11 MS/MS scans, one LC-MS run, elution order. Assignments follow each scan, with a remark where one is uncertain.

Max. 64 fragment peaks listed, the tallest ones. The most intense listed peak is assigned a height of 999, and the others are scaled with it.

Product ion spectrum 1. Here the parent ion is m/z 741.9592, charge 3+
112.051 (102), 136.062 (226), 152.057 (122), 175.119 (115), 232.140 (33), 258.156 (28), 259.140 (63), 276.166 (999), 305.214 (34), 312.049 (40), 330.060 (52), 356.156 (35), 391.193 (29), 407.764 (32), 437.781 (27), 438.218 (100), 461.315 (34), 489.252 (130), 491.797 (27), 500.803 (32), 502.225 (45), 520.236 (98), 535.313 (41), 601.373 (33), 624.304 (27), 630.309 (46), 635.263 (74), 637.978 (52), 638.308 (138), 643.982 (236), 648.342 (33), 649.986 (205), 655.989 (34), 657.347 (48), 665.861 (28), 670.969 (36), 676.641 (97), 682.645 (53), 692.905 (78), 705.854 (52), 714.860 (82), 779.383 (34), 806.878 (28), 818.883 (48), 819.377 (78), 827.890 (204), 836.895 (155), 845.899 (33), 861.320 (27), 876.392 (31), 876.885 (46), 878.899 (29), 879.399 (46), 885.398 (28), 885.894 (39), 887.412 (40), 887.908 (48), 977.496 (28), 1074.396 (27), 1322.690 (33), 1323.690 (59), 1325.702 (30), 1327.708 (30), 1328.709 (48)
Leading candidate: no confident match

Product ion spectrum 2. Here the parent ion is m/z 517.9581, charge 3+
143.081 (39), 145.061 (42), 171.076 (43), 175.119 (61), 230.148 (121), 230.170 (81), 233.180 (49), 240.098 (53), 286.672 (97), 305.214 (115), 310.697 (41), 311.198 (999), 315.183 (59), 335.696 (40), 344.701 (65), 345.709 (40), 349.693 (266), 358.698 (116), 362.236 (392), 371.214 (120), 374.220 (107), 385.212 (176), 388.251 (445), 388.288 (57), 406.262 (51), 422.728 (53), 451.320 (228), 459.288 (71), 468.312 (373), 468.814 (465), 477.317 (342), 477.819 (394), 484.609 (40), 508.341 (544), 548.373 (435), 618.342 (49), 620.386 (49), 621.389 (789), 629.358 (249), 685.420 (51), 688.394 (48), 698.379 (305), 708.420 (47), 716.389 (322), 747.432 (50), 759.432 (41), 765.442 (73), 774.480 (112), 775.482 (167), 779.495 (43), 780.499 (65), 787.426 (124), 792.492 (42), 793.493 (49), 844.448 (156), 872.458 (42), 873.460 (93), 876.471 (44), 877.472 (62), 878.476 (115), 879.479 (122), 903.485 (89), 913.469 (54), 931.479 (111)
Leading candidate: (tmtpro)-GPP(ox)GSAGSP(ox)GK(tmtpro) (confidence 0.75)
What each peak is: 311.198 is y3 2+ | 621.389 is y3 | 508.341 is y2 | 362.236 is b1 | 716.389 is b5 | 698.379 is b5-H2O | 629.358 is b4 | 451.320 is y1 | 844.448 is b7 | 787.426 is b6 | 305.214 is intact tag | 931.479 is b8 | 374.220 is y5-H2O 2+ | 903.485 is a8 | 765.442 is y5 | 459.288 is b2 | 913.469 is b8-H2O | 747.432 is y5-H2O | 688.394 is a5 | 708.420 is y4 | 171.076 is internal P(ox)G | 145.061 is internal GS | 759.432 is a6 | 345.709 is y4-H2O 2+ | 143.081 is internal P(ox)G-CO

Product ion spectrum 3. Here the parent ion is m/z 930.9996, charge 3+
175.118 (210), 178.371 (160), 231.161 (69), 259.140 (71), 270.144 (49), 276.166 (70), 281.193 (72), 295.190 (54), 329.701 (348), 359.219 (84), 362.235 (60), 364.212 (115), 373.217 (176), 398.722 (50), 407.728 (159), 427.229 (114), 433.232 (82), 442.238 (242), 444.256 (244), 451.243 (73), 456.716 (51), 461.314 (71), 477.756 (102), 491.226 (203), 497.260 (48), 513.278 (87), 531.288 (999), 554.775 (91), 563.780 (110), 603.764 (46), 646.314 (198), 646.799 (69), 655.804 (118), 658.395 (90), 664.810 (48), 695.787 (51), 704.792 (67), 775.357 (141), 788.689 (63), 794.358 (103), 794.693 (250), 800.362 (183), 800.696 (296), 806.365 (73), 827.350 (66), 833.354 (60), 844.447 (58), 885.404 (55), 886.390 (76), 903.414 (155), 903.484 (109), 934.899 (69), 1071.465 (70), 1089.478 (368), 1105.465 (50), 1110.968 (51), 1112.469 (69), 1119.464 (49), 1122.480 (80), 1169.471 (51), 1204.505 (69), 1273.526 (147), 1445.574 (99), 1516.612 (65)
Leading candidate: (tmtpro)-RQS(ph)SS(ph)S(ph)AGDS(ph)DGEQEDSPATR (confidence 0.85); else (tmtpro)-RQS(ph)S(ph)SS(ph)AGDS(ph)DGEQEDSPATR (confidence 0.10)
The fragments leave the site open.
Theoretical neutral mass: 2789.9782 Da
Backbone bonds with an ion: 11 of 20
Protein: N-alpha-acetyltransferase 38, NatC auxiliary subunit (Naa38, Q9D2U5)
Location: 20-40
What each peak is (first sequence): 531.288 is y5 | 1089.478 is y10 | 329.701 is b3-H3PO4 2+ | 444.256 is y4 | 175.118 is y1 | 646.314 is y6 | 373.217 is b4-H3PO4 2+ | 903.414 is y8 | 1273.526 is y12-H3PO4 | 775.357 is y7 | 427.229 is y4-NH3 | 1445.574 is y14-H3PO4 | 658.395 is b3-H3PO4 | 513.278 is y5-H2O | 886.390 is y8-NH3 | 461.314 is b1 | 259.140 is y2-NH3 | 276.166 is y2 | 1071.465 is y10-H2O | 1204.505 is y11 | 231.161 is b1 2+ | 1516.612 is y15-H3PO4 | 885.404 is y8-H2O | 295.190 is b2 2+ | 456.716 is b5-H3PO4 2+ | 270.144 is internal PAT

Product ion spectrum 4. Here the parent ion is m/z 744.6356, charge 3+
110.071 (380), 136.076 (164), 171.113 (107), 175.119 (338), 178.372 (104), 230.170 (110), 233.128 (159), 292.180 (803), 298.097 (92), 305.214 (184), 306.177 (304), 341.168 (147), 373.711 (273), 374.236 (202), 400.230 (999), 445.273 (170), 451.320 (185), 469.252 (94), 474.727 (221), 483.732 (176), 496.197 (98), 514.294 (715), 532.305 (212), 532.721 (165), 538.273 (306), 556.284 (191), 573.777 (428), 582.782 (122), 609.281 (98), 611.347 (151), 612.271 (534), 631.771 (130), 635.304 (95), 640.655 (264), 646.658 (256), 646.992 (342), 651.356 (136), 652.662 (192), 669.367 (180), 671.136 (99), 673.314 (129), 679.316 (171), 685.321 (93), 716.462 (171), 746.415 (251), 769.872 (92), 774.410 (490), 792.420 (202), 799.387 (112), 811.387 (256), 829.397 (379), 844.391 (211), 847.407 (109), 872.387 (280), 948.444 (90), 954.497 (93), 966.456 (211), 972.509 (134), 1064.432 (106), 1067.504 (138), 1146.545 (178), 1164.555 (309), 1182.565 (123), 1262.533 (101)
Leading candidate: (tmtpro)-S(ph)AS(ph)PYPTHC(cam)LSS(ph)PQR (confidence 0.95)
Theoretical neutral mass: 2230.8845 Da
Backbone bonds with an ion: 4 of 14
Protein: Zinc finger CCCH domain-containing protein 13 (Zc3h13, E9Q784)
Location: 369-383
What each peak is: 400.230 is y3 | 612.271 is b3-H3PO4 | 110.071 is Imm-H | 829.397 is y7-H3PO4 | 175.119 is y1 | 1164.555 is y10-H3PO4 | 872.387 is b5-H3PO4 | 966.456 is y8-H3PO4 | 556.284 is y5-H3PO4 | 305.214 is intact tag | 669.367 is y6-H3PO4 | 483.732 is y8-H3PO4 2+ | 445.273 is b2-H3PO4 | 532.721 is y8 2+ | 136.076 is Imm-Y | 1067.504 is y9-H3PO4 | 631.771 is y10 2+ | 582.782 is y10-H3PO4 2+ | 1064.432 is y8 | 1262.533 is y10 | 496.197 is internal PTHC(cam) | 609.281 is internal PTHC(cam)L | 469.252 is y4-H3PO4

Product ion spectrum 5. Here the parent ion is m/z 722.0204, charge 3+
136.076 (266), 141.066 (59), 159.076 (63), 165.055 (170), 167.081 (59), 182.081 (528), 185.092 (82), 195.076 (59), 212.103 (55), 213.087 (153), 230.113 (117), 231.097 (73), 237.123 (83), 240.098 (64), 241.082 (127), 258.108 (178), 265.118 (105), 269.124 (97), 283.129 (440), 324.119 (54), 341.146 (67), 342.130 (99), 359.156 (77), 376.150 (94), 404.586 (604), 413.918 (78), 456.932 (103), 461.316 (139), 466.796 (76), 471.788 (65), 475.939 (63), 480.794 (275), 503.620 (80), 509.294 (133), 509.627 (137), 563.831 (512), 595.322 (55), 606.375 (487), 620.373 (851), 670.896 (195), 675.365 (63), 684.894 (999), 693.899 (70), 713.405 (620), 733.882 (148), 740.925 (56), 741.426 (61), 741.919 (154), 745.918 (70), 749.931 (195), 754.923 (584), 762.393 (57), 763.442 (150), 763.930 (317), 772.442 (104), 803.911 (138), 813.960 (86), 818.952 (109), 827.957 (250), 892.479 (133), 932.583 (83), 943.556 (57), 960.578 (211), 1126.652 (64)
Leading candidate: (tmtpro)-RPLTTSPS(ph)LEGTQETY (confidence 0.70)
What each peak is: 684.894 is b10-H3PO4 2+ | 620.373 is b9-H3PO4 2+ | 713.405 is b11-H3PO4 2+ | 182.081 is y1 | 563.831 is b8-H3PO4 2+ | 283.129 is y2 | 763.930 is b12-H3PO4 2+ | 480.794 is b6 2+ | 136.076 is Imm-Y | 827.957 is b13-H3PO4 2+ | 960.578 is b6 | 258.108 is internal QE | 213.087 is internal ET-H2O | 733.882 is b10 2+ | 461.316 is b1 | 803.911 is b12-H2O 2+ | 892.479 is b14-H3PO4 2+ | 230.113 is internal TQ | 265.118 is y2-H2O | 932.583 is a6 | 185.092 is internal SP | 359.156 is internal TQE | 231.097 is internal ET | 341.146 is internal TQE-H2O | 471.788 is b6-H2O 2+ | 240.098 is internal QE-H2O | 1126.652 is b8-H3PO4 | 159.076 is internal GT | 141.066 is internal GT-H2O | 167.081 is internal SP-H2O | 943.556 is b6-NH3 | 762.393 is b11 2+ | 212.103 is internal TQ-H2O

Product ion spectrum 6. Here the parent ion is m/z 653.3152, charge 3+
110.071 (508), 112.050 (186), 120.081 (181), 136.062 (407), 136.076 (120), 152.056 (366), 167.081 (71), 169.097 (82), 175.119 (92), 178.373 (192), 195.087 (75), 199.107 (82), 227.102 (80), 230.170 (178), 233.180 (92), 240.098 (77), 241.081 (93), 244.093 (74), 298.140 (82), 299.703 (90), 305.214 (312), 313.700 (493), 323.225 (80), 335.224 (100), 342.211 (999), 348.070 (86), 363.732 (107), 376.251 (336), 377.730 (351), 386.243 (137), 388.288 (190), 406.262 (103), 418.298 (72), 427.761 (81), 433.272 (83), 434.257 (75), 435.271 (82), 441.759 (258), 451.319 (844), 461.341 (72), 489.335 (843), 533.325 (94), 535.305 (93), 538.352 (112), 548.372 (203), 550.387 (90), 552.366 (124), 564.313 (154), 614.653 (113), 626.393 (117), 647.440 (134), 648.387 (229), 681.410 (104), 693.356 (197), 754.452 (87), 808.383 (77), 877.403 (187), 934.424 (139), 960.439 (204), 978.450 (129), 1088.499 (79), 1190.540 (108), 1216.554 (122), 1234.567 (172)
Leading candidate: (tmtpro)-ALHGAQTS(ph)DEERFL (confidence 0.90); else (tmtpro)-ALHGAQT(ph)SDEERFL (confidence 0.05)
The fragments leave the site open.
Theoretical neutral mass: 1956.9267 Da
Backbone bonds with an ion: 10 of 13
Protein: SRA stem-loop-interacting RNA-binding protein, mitochondrial (Slirp, Q9D8T7)
Location: 98-111
Termini: one end was not made by the enzyme
What each peak is (first sequence): 342.211 is b4 2+ | 489.335 is b2 | 110.071 is Imm-H | 313.700 is b3 2+ | 377.730 is b5 2+ | 376.251 is b1 | 305.214 is intact tag | 441.759 is b6 2+ | 693.356 is y5 | 877.403 is y7-H3PO4 | 120.081 is Imm-F | 1234.567 is y11-H3PO4 | 564.313 is y4 | 978.450 is y8-H3PO4 | 626.393 is b3 | 754.452 is b5 | 435.271 is y3 | 808.383 is y6 | 195.087 is internal HG | 461.341 is a2

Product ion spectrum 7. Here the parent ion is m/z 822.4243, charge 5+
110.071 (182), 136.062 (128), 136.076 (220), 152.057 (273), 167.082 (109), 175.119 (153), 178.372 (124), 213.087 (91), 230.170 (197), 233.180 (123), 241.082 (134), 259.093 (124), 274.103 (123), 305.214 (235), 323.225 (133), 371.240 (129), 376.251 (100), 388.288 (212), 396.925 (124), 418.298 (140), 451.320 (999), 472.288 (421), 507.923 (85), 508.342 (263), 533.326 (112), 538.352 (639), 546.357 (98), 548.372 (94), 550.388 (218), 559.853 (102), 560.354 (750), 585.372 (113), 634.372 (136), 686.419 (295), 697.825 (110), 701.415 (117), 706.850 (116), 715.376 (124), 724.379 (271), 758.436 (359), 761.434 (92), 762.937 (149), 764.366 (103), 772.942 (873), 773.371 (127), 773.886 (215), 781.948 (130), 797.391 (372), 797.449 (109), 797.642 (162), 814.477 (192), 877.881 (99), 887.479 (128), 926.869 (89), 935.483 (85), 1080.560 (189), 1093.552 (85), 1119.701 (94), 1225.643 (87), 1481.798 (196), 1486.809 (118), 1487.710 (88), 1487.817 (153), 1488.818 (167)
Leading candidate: (tmtpro)-AK(tmtpro)VET(ph)PPLSAS(ph)PPQQRPPGPGTGDSAQTLPSLR selected as M+2 (confidence 0.75); else (tmtpro)-AK(tmtpro)VET(ph)PPLS(ph)ASPPQQRPPGPGTGDSAQTLPSLR selected as M+2 (confidence 0.05)
The fragments leave the site open.
Protein: TSC22 domain family protein 4 (Tsc22d4, Q9EQN3)
Location: 179-211
What each peak is (first sequence): 560.354 is b5-H3PO4 2+ | 472.288 is y4 | 686.419 is y6 | 305.214 is intact tag | 814.477 is y7 | 1080.560 is y21 2+ | 175.119 is y1 | 762.937 is b8 2+ | 274.103 is internal TGD | 585.372 is y5 | 797.449 is y7-NH3 | 376.251 is b1 | 1119.701 is b5-H3PO4 | 935.483 is b20 3+

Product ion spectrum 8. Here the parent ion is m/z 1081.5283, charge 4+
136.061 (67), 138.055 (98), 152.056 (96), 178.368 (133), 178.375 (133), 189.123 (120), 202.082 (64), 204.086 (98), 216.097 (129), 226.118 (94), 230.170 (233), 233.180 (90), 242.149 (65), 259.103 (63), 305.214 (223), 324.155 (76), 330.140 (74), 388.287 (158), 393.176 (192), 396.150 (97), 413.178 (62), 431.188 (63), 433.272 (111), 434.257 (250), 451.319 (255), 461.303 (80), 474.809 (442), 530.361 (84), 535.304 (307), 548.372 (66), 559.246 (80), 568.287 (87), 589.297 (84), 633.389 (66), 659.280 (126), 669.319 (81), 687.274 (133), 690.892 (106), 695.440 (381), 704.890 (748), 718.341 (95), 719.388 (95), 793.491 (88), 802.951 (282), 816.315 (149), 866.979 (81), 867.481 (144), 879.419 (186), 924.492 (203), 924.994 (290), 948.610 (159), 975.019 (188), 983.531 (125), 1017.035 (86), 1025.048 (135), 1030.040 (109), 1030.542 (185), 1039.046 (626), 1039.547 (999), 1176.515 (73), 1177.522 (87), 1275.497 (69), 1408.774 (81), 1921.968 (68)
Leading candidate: (tmtpro)-ETPSC(cam)PK(tmtpro)PVQDTQPPES(ph)PVENSEQLLQTNSGAVA (confidence 0.55); else (tmtpro)-ETPSC(cam)PK(tmtpro)PVQDTQPPESPVENSEQLLQTNS(ph)GAVA (confidence 0.15); else (tmtpro)-ETPSC(cam)PK(tmtpro)PVQDTQPPESPVENS(ph)EQLLQTNSGAVA (confidence 0.10); else (tmtpro)-ETPSC(cam)PK(tmtpro)PVQDTQPPESPVENSEQLLQT(ph)NSGAVA (confidence 0.10)
The fragments leave the site open.
Protein: Mitochondrial antiviral-signaling protein (Mavs, Q8VCF0)
Location: 136-169
What each peak is (first sequence): 1039.547 is b13 2+ isotope | 704.890 is b7 2+ | 1039.046 is b13 2+ | 535.304 is b2 | 924.994 is b11 2+ isotope | 802.951 is b9 2+ | 434.257 is b1 | 305.214 is intact tag | 924.492 is b11 2+ | 975.019 is b12 2+ | 879.419 is b5 | 1030.542 is b13-NH3 2+ | 867.481 is b10 2+ isotope | 687.274 is internal PPES(ph)PV | 216.097 is internal SGA | 189.123 is y2 | 1030.040 is b13-H2O 2+ | 719.388 is b4 | 1408.774 is b7 | 669.319 is internal PVQDTQ | 866.979 is b10 2+ | 324.155 is internal PPE | 330.140 is internal NSGA | 242.149 is y3-H2O | 431.188 is internal QTNS | 259.103 is internal NSG

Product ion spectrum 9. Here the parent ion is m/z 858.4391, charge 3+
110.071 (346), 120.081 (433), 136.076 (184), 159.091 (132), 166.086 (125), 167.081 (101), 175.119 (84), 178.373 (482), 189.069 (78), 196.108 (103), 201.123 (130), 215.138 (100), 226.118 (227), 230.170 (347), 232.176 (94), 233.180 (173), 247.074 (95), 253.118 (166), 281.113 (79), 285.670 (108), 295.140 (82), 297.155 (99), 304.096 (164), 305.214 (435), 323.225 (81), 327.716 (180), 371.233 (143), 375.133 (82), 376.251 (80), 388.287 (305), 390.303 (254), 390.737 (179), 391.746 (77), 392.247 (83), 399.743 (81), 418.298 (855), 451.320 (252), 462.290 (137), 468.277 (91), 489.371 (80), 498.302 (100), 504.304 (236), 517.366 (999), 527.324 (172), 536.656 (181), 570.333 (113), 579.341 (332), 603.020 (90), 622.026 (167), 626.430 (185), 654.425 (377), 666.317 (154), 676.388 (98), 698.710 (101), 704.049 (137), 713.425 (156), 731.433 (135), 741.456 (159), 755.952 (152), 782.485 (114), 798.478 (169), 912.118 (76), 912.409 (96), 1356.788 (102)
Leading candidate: (tmtpro)-LVHSGPGK(tmtpro)GS(ph)PQAGMDLSF (confidence 0.90)
Theoretical neutral mass: 2572.3006 Da
Backbone bonds with an ion: 7 of 18
Protein: Beta-1-syntrophin (Sntb1, Q99L88)
Location: 379-397
Termini: one end was not made by the enzyme
What each peak is: 517.366 is b2 | 418.298 is b1 | 305.214 is intact tag | 120.081 is Imm-F | 654.425 is b3 | 110.071 is Imm-H | 390.303 is a1 | 226.118 is internal PQ | 626.430 is a3 | 327.716 is b3 2+ | 390.737 is b5-H2O 2+ | 798.478 is b5 | 253.118 is y2 | 304.096 is internal GMD | 741.456 is b4 | 755.952 is b10-H3PO4 2+ | 371.233 is b4 2+ | 201.123 is internal LS | 166.086 is y1 | 297.155 is internal PQA | 247.074 is internal MD | 375.133 is internal AGMD | 399.743 is b5 2+ | 489.371 is a2 | 189.069 is internal GM

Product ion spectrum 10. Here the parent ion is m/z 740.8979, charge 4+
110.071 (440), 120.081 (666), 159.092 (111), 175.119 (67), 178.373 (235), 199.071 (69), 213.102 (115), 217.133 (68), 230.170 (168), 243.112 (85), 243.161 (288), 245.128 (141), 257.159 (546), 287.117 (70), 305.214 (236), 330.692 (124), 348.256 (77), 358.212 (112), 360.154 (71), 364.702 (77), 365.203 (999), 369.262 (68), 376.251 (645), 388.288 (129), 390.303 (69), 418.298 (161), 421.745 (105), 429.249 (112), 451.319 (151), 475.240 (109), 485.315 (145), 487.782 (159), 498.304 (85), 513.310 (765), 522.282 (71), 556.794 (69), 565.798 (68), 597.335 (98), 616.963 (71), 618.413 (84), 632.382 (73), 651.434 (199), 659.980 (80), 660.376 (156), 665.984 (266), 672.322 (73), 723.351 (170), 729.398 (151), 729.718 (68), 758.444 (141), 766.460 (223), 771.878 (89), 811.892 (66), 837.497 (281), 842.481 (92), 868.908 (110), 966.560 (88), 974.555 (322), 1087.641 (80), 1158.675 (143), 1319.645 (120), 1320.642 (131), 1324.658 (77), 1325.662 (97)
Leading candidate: (tmtpro)-AHFS(-h2o)ISNSAEDPFIAIHADSK(tmtpro)L (confidence 0.90)
Theoretical neutral mass: 2959.5689 Da
Backbone bonds with an ion: 15 of 21
What each peak is: 365.203 is b4 2+ | 513.310 is b2 | 120.081 is Imm-F | 376.251 is b1 | 257.159 is b2 2+ | 110.071 is Imm-H | 974.555 is y6 | 837.497 is y5 | 305.214 is intact tag | 766.460 is y4 | 651.434 is y3 | 723.351 is b11 2+ | 487.782 is y6 2+ | 660.376 is b3 | 729.398 is b4 | 485.315 is a2 | 1158.675 is y8 | 245.128 is internal PF | 758.444 is y11 2+ | 330.692 is b3 2+ | 358.212 is internal PFI | 429.249 is internal PFIA | 421.745 is b5 2+ | 842.481 is b5 | 771.878 is b12 2+ | 1087.641 is y7 | 348.256 is a1 | 632.382 is a3 | 522.282 is b7 2+ | 360.154 is internal DPF | 556.794 is b8-H2O 2+ | 565.798 is b8 2+ | 217.133 is internal PF-CO

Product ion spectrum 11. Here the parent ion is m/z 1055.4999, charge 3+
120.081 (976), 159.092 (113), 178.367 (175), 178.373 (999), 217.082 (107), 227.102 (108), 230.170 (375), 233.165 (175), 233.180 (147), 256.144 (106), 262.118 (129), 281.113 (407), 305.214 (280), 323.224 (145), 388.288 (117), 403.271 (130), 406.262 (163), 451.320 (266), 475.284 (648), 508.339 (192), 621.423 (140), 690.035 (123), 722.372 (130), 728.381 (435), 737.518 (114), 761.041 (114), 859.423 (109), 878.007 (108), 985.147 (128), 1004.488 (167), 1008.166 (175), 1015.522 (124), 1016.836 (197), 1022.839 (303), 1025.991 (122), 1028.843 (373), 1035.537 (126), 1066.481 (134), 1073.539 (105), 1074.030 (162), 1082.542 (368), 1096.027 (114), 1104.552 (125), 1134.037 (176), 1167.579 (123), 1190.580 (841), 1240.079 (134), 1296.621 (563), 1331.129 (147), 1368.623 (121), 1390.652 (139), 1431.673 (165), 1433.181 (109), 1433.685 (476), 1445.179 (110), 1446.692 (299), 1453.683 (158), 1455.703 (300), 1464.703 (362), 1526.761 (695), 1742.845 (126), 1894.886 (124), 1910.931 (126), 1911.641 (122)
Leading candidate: (tmtpro)-TS(ph)PDSERPPASEPVWERPWSVEEI (confidence 0.90)
Theoretical neutral mass: 3163.4824 Da
Backbone bonds with an ion: 10 of 23
Protein: WASH complex subunit 2 (Washc2, Q6PGL7)
Location: 4-27
Termini: one end was not made by the enzyme
What each peak is: 1190.580 is y20 2+ | 1526.761 is y12 | 475.284 is b2-H3PO4 | 1296.621 is y22 2+ | 1082.542 is y18 2+ | 1022.839 is parent-H3PO4 3+ | 305.214 is intact tag | 1004.488 is y17 2+ | 406.262 is b1 | 1074.030 is y18-NH3 2+ | 1331.129 is y23-H3PO4 2+ | 1066.481 is b16-H2O 2+ | 1910.931 is y16 | 1742.845 is y14 | 1104.552 is b17-H3PO4 2+ | 1015.522 is y8 | 159.092 is Imm-W | 859.423 is y7 | 1073.539 is y18-H2O 2+

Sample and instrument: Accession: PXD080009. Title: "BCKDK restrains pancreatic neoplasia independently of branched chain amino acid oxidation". Sample origin: Mus musculus. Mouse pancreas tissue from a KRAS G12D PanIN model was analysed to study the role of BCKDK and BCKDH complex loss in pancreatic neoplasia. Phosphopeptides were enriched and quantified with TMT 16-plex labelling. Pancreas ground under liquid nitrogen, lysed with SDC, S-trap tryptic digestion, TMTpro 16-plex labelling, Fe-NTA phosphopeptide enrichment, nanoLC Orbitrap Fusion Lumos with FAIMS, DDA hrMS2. The sample: material: pancreas tissue; extract: phosphopeptide enrichment (Fe-NTA). Peptides were generated by digestion with trypsin. The measurements used Orbitrap Fusion Lumos as the mass spectrometer and HCD for fragmentation.